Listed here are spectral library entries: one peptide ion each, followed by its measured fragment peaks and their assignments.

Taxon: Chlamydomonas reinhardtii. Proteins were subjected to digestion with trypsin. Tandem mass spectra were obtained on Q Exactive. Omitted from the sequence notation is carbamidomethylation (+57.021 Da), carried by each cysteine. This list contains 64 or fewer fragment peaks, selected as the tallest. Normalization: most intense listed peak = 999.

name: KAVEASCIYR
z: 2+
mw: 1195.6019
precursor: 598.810
mz: [428.253, 590.302, 590.798, 698.329, 700.334, 769.359, 898.409, 997.478, 1068.508, 1196.611, 1196.672]
intensity: [13, 31, 52, 46, 15, 80, 99, 117, 115, 999, 10]
label: ["b4", "parent-NH3^2", null, "y5", null, "y6", "y7", "y8", "y9", "parent", null]
Assignment confidence: 99%